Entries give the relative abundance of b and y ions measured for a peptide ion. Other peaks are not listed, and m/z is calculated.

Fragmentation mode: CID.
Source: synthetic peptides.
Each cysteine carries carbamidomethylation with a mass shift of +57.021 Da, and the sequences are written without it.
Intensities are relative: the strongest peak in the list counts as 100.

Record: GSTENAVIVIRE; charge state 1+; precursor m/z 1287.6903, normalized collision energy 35
375.1510=1 [b4]
417.2456=2 [y3]
489.1940=1 [b5]
516.3140=5 [y4]
560.2311=5 [b6]
629.3981=4 [y5]
659.2995=5 [b7]
728.4665=7 [y6]
772.3835=9 [b8]
799.5036=14 [y7]
871.4520=10 [b9]
913.5466=100 [y8]
984.5360=5 [b10]
1042.5891=7 [y9]
1140.6372=78 [b11]
1143.6368=13 [y10]
1230.6688=3 [y11]

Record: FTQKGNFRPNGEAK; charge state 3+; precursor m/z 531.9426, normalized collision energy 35
147.1128=1 [y1]
174.0999=1 [y3^2]
218.1499=31 [y2]
249.1234=4 [b2]
253.1421=1 [b4^2]
308.1585=1 [y6^2]
347.1925=1 [y3]
377.1819=4 [b3]
386.2090=2 [y7^2]
404.2140=2 [y4]
412.2085=1 [b7^2]
459.7432=5 [y8^2]
490.2591=10 [b8^2]
516.7647=11 [y9^2]
518.2569=4 [y5]
538.7855=1 [b9^2]
545.2755=22 [y10^2]
562.2984=2 [b5]
609.3229=29 [y11^2]
615.3097=8 [y6]
624.3176=3 [b11^2]
673.3522=31 [y12^2]
676.3413=2 [b6]
688.8389=100 [b12^2]
723.8760=8 [y13^2]
724.3575=29 [b13^2]
771.4108=1 [y7]
823.4097=1 [b7]
918.4792=1 [y8]
979.5108=1 [b8]
1032.5221=1 [y9]
1089.5436=1 [y10]
1217.6385=1 [y11]

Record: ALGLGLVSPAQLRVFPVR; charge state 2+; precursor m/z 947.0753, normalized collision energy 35
355.2340=9 [b4]
371.2401=38 [y3]
412.2554=28 [b5]
518.3085=39 [y4]
525.3395=23 [b6]
543.3326=2 [y9^2]
591.8589=34 [y10^2]
617.3770=49 [y5]
624.4079=13 [b7]
635.3749=37 [y11^2]
684.9092=18 [y12^2]
688.4246=4 [b14^2]
711.4399=11 [b8]
741.4512=20 [y13^2]
769.9619=41 [y14^2]
773.4781=9 [y6]
808.4927=6 [b9]
810.4852=4 [b16^2]
826.5040=41 [y15^2]
855.0147=65 [y16^2]
860.0194=4 [b17^2]
879.5298=6 [b10]
886.5621=16 [y7]
911.5567=20 [y17^2]
1007.5884=5 [b11]
1014.6207=8 [y8]
1085.6578=7 [y9]
1120.6725=7 [b12]
1182.7106=42 [y10]
1269.7427=53 [y11]
1276.7736=38 [b13]
1368.8110=21 [y12]
1375.8420=22 [b14]
1481.8951=3 [y13]
1522.9104=97 [b15]
1538.9165=9 [y14]
1619.9631=2 [b16]
1652.0006=1 [y15]
1709.0221=1 [y16]
1719.0316=100 [b17]

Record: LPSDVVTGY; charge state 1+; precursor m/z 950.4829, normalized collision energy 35
298.1761=1 [b3]
340.1503=2 [y3]
413.2031=17 [b4]
439.2187=4 [y4]
512.2715=49 [b5]
538.2871=4 [y5]
611.3399=100 [b6]
653.3141=2 [y6]
712.3876=39 [b7]
740.3461=2 [y7]
769.4091=59 [b8]
837.3989=17 [y8]

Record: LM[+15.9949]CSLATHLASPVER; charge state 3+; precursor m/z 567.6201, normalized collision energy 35
175.1190=5 [y1]
202.1186=1 [y3^2]
250.6450=1 [y4^2]
261.1267=7 [b2]
294.1610=1 [y5^2]
304.1616=1 [y2]
386.2216=1 [y7^2]
403.2299=15 [y3]
421.1574=3 [b3]
454.7511=7 [y8^2]
465.7122=15 [b8^2]
500.2827=8 [y4]
505.2749=7 [y9^2]
508.1894=53 [b4]
522.2543=9 [b9^2]
540.7935=11 [y10^2]
557.7728=3 [b10^2]
587.3148=8 [y5]
597.3355=6 [y11^2]
601.2888=2 [b11^2]
621.2735=2 [b5]
640.8515=13 [y12^2]
658.3519=15 [y6]
692.3106=2 [b6]
699.3494=2 [b13^2]
720.8668=100 [y13^2]
763.8707=4 [b14^2]
771.4359=6 [y7]
793.3583=1 [b7]
794.3845=12 [y14^2]
908.4948=2 [y8]
930.4172=2 [b8]
1009.5425=1 [y9]
1043.5012=1 [b9]
1080.5796=1 [y10]
1114.5383=1 [b10]
1193.6637=1 [y11]
1201.5704=1 [b11]